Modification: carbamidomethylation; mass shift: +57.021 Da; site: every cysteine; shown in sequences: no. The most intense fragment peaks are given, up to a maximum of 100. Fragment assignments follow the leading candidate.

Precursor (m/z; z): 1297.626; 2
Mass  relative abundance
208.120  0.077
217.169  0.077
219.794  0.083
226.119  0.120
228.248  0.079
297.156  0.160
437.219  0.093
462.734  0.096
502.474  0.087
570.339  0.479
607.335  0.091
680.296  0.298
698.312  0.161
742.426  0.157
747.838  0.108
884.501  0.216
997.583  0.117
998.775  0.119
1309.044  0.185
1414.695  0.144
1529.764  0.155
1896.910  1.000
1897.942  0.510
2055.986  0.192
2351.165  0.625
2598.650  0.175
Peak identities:
* 570.339 = y(5)
* 742.426 = y(7) +TA
* 884.501 = y(9) +AA
* 997.583 = y(10) +L
* 1529.764 = y(15)
* 2351.165 = y(24)
* 698.312 = b(7)
* 680.296 = b(7)-H2O
* 226.119 = int PQ
* 297.156 = int PQA
Likeliest peptide: ENPQASAPQAADSSQDLAATAPGQLR 90%
Modifications: none; Share of listed intensity explained: 44%; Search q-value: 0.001; Neutral mass: 2593.237 Da

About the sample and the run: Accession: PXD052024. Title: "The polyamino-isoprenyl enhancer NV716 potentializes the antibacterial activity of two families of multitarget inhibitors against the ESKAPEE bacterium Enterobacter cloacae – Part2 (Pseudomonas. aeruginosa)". The sample material stems from Pseudomonas aeruginosa BWHPSA046. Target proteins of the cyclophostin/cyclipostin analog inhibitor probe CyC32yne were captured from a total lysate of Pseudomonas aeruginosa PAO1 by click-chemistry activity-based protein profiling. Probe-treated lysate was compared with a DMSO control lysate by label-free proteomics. Conditions of this sample: strain: PAO1; material: total cell lysate; extract: streptavidin enrichment of desthiobiotin-clicked proteins. Enzymatic digestion was performed using trypsin. Acquisition instrument: Q Exactive Plus. Multiply charged fragments may be listed at their singly charged m/z, since the data were charge-deconvoluted.